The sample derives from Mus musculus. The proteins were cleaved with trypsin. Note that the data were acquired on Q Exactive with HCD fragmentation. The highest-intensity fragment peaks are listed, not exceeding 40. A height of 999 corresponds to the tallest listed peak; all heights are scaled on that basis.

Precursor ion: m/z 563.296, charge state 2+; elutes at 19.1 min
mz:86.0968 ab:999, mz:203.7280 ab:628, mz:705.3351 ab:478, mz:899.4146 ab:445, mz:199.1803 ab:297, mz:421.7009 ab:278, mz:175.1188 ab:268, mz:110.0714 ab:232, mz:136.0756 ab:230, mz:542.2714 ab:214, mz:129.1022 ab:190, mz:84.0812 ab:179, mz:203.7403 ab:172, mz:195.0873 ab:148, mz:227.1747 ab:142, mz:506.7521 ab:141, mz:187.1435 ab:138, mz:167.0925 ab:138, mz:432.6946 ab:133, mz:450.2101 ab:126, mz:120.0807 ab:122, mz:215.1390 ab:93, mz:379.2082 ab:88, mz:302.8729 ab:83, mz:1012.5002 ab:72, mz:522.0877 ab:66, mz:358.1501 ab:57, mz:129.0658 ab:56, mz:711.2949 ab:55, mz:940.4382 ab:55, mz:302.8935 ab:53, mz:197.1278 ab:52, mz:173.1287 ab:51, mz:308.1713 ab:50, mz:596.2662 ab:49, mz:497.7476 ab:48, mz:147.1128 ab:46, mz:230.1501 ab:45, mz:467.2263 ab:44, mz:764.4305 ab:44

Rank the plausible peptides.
{"ILGHYYGFR": "99%"}

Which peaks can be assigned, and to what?
immonium L/I at 86.0968 | immonium H at 110.0714 | immonium F at 120.0807 | immonium Y at 136.0756 | internal GH-28 at 167.0925 | y1 at 175.1188 | internal GH at 195.0873 | a2 at 199.1803 | b2 at 227.1747 | internal LGH at 308.1713 | internal GHY at 358.1501 | y3 at 379.2082 | y6^2 at 421.7009 | y7^2 at 450.2101 | y8^2 at 506.7521 | y4 at 542.2714 | y5 at 705.3351 | y7 at 899.4146 | y8 at 1012.5002

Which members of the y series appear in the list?
y1, y3, y4, y5, y6, y7 and y8.

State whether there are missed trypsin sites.
Count: 0.

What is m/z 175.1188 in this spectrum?
At m/z 175.1188 the ion is y1, which denotes the last residue (R), charge 1+.